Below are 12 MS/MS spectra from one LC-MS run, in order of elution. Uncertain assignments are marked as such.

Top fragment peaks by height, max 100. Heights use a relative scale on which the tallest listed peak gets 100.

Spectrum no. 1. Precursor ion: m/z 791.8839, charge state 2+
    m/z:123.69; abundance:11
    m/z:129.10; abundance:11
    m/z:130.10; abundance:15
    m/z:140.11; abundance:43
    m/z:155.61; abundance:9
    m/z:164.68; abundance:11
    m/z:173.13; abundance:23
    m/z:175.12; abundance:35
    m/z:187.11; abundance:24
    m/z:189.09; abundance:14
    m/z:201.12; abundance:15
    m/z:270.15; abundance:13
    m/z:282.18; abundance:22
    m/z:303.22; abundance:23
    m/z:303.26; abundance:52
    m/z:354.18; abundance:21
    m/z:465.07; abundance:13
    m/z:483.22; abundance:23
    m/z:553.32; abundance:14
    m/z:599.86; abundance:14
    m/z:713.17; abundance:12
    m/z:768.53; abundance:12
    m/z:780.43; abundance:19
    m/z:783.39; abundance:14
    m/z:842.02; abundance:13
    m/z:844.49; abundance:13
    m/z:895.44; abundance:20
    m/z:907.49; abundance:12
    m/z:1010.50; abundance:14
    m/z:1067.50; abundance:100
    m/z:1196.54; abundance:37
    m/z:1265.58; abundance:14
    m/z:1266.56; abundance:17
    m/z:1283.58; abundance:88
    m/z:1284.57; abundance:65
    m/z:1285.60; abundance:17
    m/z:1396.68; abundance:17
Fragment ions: 175.12 is y1 +R | 780.43 is y5 | 895.44 is y6 +D | 1010.50 is y7 +D | 1067.50 is y8 +G | 1196.54 is y9 +E | 1283.58 is y10 +S | 1396.68 is y11 +I | 187.11 is b2 +VS | 1265.58 is y10-H2O | 1266.56 is y10-NH3 | 282.18 is b3-H2O | 173.13 is int. SI-CO | 201.12 is int. SI
Peptide call: VSISEGDDK[+72.0211]IEYR
Certainty: likely

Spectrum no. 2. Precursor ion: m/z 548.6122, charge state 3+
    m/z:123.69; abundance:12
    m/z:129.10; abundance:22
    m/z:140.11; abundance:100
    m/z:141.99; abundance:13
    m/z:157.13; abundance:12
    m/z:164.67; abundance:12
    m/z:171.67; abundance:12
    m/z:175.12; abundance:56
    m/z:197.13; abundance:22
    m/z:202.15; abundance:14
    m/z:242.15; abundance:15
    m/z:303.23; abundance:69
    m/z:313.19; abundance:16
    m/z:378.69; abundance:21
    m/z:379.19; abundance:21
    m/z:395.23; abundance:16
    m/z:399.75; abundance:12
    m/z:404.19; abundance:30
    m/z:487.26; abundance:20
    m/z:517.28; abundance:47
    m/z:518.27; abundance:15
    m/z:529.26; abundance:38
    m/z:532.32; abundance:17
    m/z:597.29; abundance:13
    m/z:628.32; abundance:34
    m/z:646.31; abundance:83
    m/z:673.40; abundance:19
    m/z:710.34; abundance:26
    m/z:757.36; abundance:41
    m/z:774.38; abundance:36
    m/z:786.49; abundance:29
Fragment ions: 175.12 is y1 +R | 404.19 is y3 +ND | 517.28 is y4 +L | 646.31 is y5 +E | 774.38 is y6 +Q | 529.26 is b4 | 379.19 is b6^2 +VE | 378.69 is y6-H2O^2 | 242.15 is int. LQ
Peptide call: TNEK[+56.0262]VELQELNDR
Certainty: very likely
Formula: C68H114N20O27
Precursor mass error: -0.9 ppm

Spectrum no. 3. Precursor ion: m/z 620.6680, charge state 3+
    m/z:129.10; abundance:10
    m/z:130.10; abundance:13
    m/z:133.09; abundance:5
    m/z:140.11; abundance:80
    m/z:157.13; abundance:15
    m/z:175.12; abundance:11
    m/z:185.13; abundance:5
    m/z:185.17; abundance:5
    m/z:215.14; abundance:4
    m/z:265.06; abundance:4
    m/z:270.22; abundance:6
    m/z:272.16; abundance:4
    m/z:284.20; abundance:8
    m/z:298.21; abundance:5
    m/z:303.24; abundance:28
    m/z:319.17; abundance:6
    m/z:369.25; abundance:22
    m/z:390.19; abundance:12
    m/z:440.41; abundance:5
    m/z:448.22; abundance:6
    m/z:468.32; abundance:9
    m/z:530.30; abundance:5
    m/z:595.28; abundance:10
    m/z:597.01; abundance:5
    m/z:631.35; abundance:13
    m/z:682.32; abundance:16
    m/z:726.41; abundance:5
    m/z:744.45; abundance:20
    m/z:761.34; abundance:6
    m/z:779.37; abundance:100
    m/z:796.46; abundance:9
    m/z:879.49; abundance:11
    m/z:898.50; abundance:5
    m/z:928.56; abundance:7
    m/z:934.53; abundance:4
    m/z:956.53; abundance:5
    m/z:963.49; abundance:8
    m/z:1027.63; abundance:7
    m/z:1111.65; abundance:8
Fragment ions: 175.12 is y1 +R | 319.17 is y3 +SG | 448.22 is y4 +E | 595.28 is y5 +F | 682.32 is y6 +S | 779.37 is y7 +P | 390.19 is y7^2 | 963.49 is y8 +K[+56.0262] | 185.13 is b2 +AI | 369.25 is b3 +K[+56.0262] | 468.32 is b4 +V | 796.46 is b7 +EQA | 879.49 is b8-H2O | 157.13 is a2 | 270.22 is int. IK[+56.0262]-CO | 284.20 is int. K[+56.0262]V | 298.21 is int. IK[+56.0262]
Peptide call: AIK[+56.0262]VEQATK[+56.0262]PSFESGR
Certainty: very likely
Formula: C82H134N22O27
Precursor mass error: +1.8 ppm

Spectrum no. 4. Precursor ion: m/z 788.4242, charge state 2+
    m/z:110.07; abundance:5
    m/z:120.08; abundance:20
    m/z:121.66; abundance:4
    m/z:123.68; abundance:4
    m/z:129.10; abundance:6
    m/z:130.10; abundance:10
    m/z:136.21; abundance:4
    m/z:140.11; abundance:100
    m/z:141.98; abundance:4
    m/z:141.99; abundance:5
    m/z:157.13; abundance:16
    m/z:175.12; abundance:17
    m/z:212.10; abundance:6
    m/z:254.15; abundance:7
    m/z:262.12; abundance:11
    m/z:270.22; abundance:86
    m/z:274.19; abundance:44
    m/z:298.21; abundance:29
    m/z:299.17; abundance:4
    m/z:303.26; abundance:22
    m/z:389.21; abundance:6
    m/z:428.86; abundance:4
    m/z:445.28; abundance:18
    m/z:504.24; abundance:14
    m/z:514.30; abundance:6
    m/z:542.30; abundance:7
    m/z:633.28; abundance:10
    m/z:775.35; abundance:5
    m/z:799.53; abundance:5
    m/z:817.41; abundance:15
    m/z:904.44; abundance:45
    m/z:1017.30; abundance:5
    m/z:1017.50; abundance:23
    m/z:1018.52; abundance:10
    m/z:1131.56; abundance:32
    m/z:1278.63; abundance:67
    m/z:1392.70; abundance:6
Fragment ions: 175.12 is y1 +R | 274.19 is y2 +V | 389.21 is y3 +D | 504.24 is y4 +D | 633.28 is y5 +E | 817.41 is y6 +K[+56.0262] | 904.44 is y7 +S | 1131.56 is y9 +NL | 1278.63 is y10 +F | 298.21 is b2 +K[+56.0262]L | 445.28 is b3 +F | 542.30 is b4-NH3 | 157.13 is a1 | 270.22 is a2 | 262.12 is int. FN | 120.08 is imm(F)
Peptide call: K[+56.0262]LFNLSK[+56.0262]EDDVR
Certainty: likely
Lower-ranked matches: [+56.0262]-KLFNLSK[+56.0262]EDDVR, long shot
The peaks do not settle the modification site.

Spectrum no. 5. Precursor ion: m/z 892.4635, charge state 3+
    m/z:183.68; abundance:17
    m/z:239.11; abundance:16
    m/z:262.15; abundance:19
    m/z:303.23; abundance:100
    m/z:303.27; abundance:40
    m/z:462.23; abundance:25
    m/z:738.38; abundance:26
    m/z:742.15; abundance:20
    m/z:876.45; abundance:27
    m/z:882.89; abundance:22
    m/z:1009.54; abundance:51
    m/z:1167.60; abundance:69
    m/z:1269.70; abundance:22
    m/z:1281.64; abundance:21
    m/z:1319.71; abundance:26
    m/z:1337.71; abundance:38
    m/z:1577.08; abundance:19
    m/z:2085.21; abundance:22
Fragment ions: 262.15 is y2 +SR | 462.23 is y4 +AE | 738.38 is y6 +YI | 1009.54 is y9 +GTL | 1167.60 is y11 +GT | 1337.71 is y13 +GL | 1319.71 is y13-H2O | 239.11 is b2-H2O
Peptide call: QQPDTEAVLNGK[+56.0262]GLGTGTLYIAESR at M+1
Certainty: toss-up

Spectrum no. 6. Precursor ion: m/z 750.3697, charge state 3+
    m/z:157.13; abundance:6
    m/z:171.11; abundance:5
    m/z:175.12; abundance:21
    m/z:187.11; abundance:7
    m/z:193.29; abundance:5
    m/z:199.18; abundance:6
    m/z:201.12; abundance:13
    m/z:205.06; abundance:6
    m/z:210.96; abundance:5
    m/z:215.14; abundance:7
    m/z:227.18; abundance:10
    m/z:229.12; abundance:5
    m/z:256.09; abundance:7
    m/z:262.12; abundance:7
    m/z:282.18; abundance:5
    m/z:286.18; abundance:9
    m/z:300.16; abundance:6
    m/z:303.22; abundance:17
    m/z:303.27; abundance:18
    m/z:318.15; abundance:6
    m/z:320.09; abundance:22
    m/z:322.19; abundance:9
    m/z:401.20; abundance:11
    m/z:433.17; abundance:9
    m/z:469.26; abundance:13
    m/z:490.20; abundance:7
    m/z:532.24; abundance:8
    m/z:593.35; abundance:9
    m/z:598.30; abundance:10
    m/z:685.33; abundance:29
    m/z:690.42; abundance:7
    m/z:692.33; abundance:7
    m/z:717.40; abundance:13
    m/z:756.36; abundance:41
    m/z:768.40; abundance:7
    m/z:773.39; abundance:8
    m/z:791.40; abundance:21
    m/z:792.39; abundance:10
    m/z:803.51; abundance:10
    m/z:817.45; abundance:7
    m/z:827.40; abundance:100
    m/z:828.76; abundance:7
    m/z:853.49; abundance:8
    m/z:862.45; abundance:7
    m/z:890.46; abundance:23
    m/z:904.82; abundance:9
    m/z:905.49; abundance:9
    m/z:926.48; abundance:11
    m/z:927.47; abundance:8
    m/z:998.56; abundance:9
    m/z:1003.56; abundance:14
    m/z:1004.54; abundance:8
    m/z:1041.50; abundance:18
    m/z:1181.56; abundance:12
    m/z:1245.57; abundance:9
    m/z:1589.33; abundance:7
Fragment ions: 175.12 is y1 +R | 322.19 is y2 +F | 469.26 is y3 +F | 598.30 is y4 +E | 685.33 is y5 +S | 756.36 is y6 +A | 827.40 is y7 +A | 926.48 is y8 +V | 1041.50 is y9 +D | 1245.57 is y11 +GM[+15.9949] | 692.33 is b6 | 791.40 is b7 +V | 890.46 is b8 +V | 1003.56 is b9 +I | 1181.56 is y11-CH4SO | 862.45 is y15-NH3^2 | 490.20 is b5-H2O | 773.39 is b7-H2O | 171.11 is int. IG | 205.06 is int. GM[+15.9949] | 300.16 is int. DK[+56.0262] | 320.09 is int. GM[+15.9949]D | 401.20 is int. TDK[+56.0262] | 433.17 is int. IGM[+15.9949]D
Peptide call: AGYTDK[+56.0262]VVIGM[+15.9949]DVAASEFFR at M+1
Certainty: very likely
Formula: C101H154N24O32S

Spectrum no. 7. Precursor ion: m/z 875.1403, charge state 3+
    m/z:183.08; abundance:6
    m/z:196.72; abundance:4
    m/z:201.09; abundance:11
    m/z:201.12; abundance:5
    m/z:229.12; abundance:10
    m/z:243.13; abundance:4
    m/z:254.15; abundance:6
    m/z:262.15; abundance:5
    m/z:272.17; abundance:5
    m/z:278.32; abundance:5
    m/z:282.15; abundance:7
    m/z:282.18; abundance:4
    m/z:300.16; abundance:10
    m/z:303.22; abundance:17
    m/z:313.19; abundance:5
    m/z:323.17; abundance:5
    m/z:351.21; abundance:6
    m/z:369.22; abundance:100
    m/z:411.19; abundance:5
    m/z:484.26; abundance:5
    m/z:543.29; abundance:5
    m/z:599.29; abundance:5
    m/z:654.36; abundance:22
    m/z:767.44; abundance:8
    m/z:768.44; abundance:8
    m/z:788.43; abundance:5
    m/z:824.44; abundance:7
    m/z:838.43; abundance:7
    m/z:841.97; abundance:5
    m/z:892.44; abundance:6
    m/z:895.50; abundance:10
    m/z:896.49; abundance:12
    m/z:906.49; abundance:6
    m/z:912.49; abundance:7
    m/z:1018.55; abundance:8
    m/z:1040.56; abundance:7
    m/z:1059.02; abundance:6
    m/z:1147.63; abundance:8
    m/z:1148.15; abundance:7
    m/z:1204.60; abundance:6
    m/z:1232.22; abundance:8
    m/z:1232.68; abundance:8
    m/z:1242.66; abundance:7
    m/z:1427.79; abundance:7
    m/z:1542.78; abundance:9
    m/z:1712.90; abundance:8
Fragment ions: 272.17 is y2 +PR | 369.22 is y3 +P | 484.26 is y4 +D | 654.36 is y6 +GI | 767.44 is y7 +I | 895.50 is y8 +Q | 1040.56 is y17^2 | 201.09 is b2 +EA | 300.16 is b3 +V | 1542.78 is b13 | 351.21 is y3-H2O | 183.08 is b2-H2O | 282.15 is b3-H2O | 411.19 is b4-H2O | 201.12 is int. VE-CO | 229.12 is int. VE | 243.13 is int. EL | 313.19 is int. K[+56.0262]Q | 768.44 is y7 iso1
Peptide call: EAVELPLTHFELYK[+56.0262]QIGIDPPR at M+2
Certainty: very likely
Formula: C122H189N29O35

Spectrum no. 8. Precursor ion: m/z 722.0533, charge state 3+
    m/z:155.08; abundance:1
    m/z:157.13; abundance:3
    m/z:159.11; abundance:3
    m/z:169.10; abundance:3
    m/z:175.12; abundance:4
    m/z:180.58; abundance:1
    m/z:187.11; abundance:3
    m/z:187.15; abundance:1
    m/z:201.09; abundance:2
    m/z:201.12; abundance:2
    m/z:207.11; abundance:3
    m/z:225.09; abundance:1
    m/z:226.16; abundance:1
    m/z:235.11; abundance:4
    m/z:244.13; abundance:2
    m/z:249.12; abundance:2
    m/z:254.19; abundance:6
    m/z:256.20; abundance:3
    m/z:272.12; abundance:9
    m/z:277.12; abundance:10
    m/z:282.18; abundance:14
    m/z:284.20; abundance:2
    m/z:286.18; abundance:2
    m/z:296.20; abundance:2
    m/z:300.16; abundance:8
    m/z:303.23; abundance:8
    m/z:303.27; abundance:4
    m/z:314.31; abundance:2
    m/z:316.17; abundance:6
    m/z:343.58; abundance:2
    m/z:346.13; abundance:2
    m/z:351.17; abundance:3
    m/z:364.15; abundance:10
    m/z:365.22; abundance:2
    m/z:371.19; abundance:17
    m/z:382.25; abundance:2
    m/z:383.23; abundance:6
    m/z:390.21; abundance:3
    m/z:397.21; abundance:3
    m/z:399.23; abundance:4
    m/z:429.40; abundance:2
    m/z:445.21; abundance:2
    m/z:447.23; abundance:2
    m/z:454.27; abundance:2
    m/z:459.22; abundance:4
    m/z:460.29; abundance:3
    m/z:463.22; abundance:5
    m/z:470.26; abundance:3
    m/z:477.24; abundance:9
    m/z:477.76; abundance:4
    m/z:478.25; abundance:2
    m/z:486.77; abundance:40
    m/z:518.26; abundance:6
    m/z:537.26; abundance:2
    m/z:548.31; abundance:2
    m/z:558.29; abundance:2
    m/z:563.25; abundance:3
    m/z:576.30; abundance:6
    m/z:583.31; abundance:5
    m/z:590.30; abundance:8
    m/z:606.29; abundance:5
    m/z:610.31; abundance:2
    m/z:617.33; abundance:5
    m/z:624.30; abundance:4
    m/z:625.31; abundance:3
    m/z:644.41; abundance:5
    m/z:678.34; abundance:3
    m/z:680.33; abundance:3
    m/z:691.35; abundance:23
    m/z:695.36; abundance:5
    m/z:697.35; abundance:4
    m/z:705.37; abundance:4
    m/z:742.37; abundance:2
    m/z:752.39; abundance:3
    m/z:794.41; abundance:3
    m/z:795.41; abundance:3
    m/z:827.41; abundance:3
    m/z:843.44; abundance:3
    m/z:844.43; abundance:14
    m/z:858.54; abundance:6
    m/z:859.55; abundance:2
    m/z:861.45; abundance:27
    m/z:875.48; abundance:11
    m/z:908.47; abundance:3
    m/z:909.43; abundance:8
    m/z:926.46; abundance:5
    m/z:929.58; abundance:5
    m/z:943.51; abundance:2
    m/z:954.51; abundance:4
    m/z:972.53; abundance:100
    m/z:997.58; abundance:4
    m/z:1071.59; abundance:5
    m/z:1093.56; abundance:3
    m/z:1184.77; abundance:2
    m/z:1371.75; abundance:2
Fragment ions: nothing assigned
Peptide call: none found

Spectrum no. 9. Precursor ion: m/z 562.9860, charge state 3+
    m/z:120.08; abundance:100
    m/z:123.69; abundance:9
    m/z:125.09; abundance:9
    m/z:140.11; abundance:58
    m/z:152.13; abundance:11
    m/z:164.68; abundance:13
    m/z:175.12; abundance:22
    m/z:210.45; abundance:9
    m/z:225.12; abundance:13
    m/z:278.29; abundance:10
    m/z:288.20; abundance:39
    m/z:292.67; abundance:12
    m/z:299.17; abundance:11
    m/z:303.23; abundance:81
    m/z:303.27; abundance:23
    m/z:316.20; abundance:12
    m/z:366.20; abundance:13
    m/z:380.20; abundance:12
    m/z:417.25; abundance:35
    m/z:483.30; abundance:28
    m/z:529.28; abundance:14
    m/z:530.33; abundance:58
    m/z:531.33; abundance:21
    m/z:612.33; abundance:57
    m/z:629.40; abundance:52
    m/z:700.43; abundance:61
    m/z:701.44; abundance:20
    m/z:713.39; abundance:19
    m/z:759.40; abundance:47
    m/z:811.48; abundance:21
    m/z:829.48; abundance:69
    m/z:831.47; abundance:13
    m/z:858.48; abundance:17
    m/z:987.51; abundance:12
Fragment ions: 175.12 is y1 +R | 288.20 is y2 +L | 417.25 is y3 +E | 530.33 is y4 +L | 629.40 is y5 +V | 700.43 is y6 +A | 829.48 is y7 +E | 299.17 is b3 +[+56.0262]-KGG | 483.30 is b4 +K[+56.0262] | 612.33 is b5 +E | 759.40 is b6 +F | 380.20 is b6^2 | 858.48 is b7 +V | 987.51 is b8 +E | 811.48 is y7-H2O | 225.12 is b2-NH3 | 120.08 is imm(F)
Peptide call: [+56.0262]-KGGK[+56.0262]EFVEAVLELR
Certainty: likely
Lower-ranked matches: K[+56.0262]GGK[+56.0262]EFVEAVLELR, long shot
The peaks do not settle the modification site.

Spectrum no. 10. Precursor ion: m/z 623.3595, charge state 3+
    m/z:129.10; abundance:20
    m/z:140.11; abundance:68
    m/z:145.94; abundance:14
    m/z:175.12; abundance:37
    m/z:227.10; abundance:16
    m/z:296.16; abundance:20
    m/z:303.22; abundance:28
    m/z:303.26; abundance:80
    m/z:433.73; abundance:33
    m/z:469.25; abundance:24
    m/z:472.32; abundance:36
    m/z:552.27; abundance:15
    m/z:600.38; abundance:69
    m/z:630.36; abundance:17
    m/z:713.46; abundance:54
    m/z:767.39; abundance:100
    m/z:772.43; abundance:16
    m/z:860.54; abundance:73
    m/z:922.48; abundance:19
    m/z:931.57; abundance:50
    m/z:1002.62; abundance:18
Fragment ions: 175.12 is y1 +R | 472.32 is y3 +K[+56.0262]L | 600.38 is y4 +Q | 713.46 is y5 +L | 860.54 is y6 +F | 931.57 is y7 +A | 767.39 is b6 | 433.73 is b7^2 +V | 469.25 is b8^2 +A | 296.16 is b2-NH3 | 227.10 is int. PE
Peptide call: QK[+56.0262]IDPEVAAFLQK[+56.0262]LR
Certainty: very likely
Formula: C86H142N22O24
Precursor mass error: -0.0 ppm

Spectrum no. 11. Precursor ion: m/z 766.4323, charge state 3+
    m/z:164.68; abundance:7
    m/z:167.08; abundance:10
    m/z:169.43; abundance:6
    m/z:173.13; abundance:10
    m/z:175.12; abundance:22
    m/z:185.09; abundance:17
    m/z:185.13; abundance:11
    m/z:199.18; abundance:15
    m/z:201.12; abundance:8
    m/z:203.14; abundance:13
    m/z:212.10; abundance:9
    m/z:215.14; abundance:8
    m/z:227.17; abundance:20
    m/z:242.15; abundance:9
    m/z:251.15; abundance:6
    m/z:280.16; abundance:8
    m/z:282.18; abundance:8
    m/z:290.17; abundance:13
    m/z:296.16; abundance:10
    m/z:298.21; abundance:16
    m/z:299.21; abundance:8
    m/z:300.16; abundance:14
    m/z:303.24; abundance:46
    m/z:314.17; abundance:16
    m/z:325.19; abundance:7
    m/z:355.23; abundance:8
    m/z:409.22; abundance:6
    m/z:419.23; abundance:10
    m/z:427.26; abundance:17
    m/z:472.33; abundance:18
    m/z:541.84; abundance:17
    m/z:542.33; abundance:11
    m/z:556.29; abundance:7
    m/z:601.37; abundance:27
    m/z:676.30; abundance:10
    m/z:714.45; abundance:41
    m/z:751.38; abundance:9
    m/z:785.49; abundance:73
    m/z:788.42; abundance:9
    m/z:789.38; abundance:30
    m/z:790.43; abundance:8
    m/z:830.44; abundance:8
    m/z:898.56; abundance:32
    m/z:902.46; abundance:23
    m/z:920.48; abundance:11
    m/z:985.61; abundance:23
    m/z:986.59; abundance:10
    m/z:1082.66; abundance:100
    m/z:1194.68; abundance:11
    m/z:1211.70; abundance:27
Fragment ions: 175.12 is y1 +R | 472.33 is y3 +K[+56.0262]L | 601.37 is y4 +E | 714.45 is y5 +L | 785.49 is y6 +A | 985.61 is y8 +SI | 1082.66 is y9 +P | 541.84 is y9^2 | 1211.70 is y10 +E | 185.13 is b2 +IA | 300.16 is b3 +D | 789.38 is b7 | 902.46 is b8 +L | 1194.68 is y10-NH3 | 167.08 is int. PS-H2O | 173.13 is int. SI-CO | 185.09 is int. PS | 201.12 is int. SI | 296.16 is int. K[+56.0262]E-H2O | 298.21 is int. LK[+56.0262] | 314.17 is int. K[+56.0262]E | 427.26 is int. LK[+56.0262]E
Peptide call: IADFQDVLK[+56.0262]EPSIALEK[+56.0262]LR
Certainty: very likely
Formula: C105H173N25O32
Precursor mass error: +3.1 ppm

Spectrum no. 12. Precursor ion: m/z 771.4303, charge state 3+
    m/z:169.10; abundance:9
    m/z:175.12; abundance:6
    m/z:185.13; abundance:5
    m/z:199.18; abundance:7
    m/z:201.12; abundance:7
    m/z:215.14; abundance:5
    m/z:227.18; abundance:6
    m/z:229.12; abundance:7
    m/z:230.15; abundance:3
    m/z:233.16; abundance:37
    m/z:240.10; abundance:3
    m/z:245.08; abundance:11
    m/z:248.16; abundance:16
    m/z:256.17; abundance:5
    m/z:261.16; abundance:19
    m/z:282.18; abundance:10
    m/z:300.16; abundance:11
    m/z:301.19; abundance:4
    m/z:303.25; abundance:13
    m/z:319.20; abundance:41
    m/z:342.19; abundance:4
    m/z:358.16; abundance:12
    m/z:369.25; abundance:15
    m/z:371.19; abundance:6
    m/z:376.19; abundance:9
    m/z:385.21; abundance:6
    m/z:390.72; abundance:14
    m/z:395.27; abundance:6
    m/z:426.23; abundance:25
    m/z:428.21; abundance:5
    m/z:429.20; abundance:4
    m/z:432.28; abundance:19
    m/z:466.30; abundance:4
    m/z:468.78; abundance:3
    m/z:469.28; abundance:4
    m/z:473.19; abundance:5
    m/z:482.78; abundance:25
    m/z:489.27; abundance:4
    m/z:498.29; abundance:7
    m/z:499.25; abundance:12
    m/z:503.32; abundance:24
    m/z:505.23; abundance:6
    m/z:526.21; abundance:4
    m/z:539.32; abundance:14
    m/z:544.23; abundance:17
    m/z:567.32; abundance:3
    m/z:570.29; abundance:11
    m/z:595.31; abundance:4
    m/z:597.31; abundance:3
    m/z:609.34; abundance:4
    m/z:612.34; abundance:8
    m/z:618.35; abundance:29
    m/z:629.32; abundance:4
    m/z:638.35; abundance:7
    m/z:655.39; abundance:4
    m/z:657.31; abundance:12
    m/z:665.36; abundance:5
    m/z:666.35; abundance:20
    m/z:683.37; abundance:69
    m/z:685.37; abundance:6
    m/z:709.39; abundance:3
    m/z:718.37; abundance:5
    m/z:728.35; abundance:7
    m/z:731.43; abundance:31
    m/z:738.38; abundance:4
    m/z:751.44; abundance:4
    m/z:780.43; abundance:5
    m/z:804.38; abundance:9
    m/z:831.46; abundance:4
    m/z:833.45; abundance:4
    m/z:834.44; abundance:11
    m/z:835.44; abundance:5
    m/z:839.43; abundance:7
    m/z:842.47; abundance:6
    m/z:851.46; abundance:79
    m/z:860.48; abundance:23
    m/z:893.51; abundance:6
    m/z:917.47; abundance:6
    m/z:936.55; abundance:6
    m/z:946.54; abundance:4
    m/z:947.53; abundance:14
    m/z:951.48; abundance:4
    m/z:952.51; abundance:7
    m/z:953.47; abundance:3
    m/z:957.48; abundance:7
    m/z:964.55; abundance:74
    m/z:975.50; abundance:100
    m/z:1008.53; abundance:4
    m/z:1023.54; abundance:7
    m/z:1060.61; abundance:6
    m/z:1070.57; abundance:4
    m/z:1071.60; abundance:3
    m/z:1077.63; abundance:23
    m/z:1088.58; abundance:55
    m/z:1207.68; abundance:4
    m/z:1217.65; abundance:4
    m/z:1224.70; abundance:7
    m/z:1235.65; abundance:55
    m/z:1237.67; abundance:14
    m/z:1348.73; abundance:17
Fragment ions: 248.16 is y2 +TK | 319.20 is y3 +A | 432.28 is y4 +I | 503.32 is y5 +A | 618.35 is y6 +D | 731.43 is y7 +I | 860.48 is y8 +E | 975.50 is y9 +D | 1088.58 is y10 +I | 1235.65 is y11 +F | 1348.73 is y12 +I | 185.13 is b2 +LA | 369.25 is b3 +K[+56.0262] | 498.29 is b4 +E | 612.34 is b5 +N | 683.37 is b6 +A | 342.19 is b6^2 | 780.43 is b7 +P | 390.72 is b7^2 | 851.46 is b8 +A | 426.23 is b8^2 | 964.55 is b9 +I | 482.78 is b9^2 | 1077.63 is b10 +I | 539.32 is b10^2 | 1224.70 is b11 +F | 230.15 is y2-H2O | 301.19 is y3-H2O | 842.47 is y8-H2O | 1070.57 is y10-H2O | 1217.65 is y11-H2O | 595.31 is b5-NH3 | 665.36 is b6-H2O | 666.35 is b6-NH3 | 833.45 is b8-H2O | 834.44 is b8-NH3 | 946.54 is b9-H2O | 947.53 is b9-NH3 | 1207.68 is b11-NH3 | 936.55 is a9 | 169.10 is int. AP | 199.18 is int. II-CO | 201.12 is int. ID-CO | 227.18 is int. II | 229.12 is int. ID | 233.16 is int. IF-CO | 245.08 is int. DE | 261.16 is int. IF | 282.18 is int. PAI | 300.16 is int. IDA | 358.16 is int. IDE | 371.19 is int. DAIA | 376.19 is int. FID | 385.21 is int. AK[+56.0262]E | 395.27 is int. PAII | 473.19 is int. DEID | 489.27 is int. IFID | 499.25 is int. AK[+56.0262]EN | 505.23 is int. FIDE
Peptide call: LAK[+56.0262]ENAPAIIFIDEIDAIATK
Certainty: likely

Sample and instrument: The sample material stems from Homo sapiens. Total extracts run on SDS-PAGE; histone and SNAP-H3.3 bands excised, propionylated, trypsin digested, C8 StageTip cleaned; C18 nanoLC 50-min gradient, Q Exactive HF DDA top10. Recorded for this sample: run type: blank. Enzymatic digestion was performed using trypsin. Instrument and fragmentation method: Q Exactive HF, HCD.